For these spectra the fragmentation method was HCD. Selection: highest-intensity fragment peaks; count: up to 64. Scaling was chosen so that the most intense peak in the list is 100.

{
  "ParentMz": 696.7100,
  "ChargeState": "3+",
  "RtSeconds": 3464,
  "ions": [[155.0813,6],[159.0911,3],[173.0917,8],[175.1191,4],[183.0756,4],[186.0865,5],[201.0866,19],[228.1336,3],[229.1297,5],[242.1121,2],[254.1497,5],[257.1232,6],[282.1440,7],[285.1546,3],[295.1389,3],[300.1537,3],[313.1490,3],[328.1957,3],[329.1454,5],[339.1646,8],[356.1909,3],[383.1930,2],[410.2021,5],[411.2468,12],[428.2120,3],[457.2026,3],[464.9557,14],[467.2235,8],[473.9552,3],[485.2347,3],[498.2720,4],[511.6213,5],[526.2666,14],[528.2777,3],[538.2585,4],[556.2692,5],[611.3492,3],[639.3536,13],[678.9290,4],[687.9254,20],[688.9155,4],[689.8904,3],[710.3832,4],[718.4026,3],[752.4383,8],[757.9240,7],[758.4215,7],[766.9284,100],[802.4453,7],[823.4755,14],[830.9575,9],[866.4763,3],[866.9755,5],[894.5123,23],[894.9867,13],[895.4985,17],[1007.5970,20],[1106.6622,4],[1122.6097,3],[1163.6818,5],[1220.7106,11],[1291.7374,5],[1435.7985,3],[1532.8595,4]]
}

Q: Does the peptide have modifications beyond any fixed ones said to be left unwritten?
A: No, there is none to report.

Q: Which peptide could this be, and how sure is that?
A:
1. EAVGAGAPGSAGGVLAALLDHVR - very strong, 99%

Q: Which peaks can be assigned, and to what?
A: y16^2 (766.93), y8 (894.51), y9 (1007.60), b2 (201.09), y4 (526.27), y7 (823.48), y5 (639.35), y20^2 (894.99), y3 (411.25), y12 (1220.71), y18^2 (830.96), b6-H2O (467.22), y6 (752.44), b4-H2O (339.16), a2 (173.09), b3-H2O (282.14), y17^2 (802.45), y16-NH3^2 (758.42), y16-H2O^2 (757.92), internal-GAGA (257.12), internal-PG (155.08), b5-H2O (410.20), internal-GAG (186.09), b7 (556.27), y19^2 13C (866.98), y13 (1291.74), y11 (1163.68), y16 (1532.86), b2-H2O (183.08), y1 (175.12), y10 (1106.66), b7-H2O (538.26), a7 (528.28), y14^2 (689.89), y19^2 (866.48), internal-APGS (313.15), y15^2 (718.40), b5 (428.21), y15 (1435.80), internal-VGAG (285.15), b6 (485.23), internal-AVG (228.13), b3 (300.15), internal-PGS (242.11)

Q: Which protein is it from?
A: Zinc transporter ZIP4 (SLC39A4, Q6P5W5), residues 169 to 191.

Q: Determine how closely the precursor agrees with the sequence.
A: Since the calculated m/z is 696.7114, the error works out to -2.0 ppm.

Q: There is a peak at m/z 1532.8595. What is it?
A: Ion y16 is the peak at m/z 1532.8595: the last 16 residues (PGSAGGVLAALLDHVR), charge 1+.

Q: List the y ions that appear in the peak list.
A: y1, y3, y4, y5, y6, y7, y8, y9, y10, y11, y12, y13, y14, y15, y16, y17, y18, y19 and y20.